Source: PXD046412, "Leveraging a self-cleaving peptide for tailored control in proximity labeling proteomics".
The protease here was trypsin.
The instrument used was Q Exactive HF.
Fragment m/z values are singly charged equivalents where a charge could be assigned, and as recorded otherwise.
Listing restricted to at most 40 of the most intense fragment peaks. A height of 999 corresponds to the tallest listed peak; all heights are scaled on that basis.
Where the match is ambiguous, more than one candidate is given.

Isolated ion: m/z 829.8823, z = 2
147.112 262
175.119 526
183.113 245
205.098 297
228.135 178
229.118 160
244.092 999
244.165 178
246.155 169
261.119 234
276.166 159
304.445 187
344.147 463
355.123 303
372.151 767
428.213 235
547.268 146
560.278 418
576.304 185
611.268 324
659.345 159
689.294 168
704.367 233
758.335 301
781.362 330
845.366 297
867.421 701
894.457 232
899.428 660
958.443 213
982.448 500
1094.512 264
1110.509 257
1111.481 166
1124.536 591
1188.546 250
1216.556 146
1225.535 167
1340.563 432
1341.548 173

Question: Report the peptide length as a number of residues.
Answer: Peptide length = 14 residues.

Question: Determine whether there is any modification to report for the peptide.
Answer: Yes, it carries oxidation on M11.

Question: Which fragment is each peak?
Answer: 147.112 is y1 +K, 611.268 is y5, 758.335 is y6 +F, 845.366 is y7 +S, 958.443 is y8 +I, 1188.546 is y10 +TE, 244.092 is b2 +DQ, 372.151 is b3 +Q, 547.268 is y5-CH4SO, 894.457 is y8-CH4SO, 355.123 is b3-NH3

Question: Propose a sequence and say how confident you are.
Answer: DQQVTEISFSM[+15.9949]TEK (prob. 99%)

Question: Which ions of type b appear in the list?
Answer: b2 and b3.

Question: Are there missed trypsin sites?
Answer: Zero.

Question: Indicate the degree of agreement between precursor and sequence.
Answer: The theoretical value, m/z 829.8825, yields a relative error of -0.3 ppm.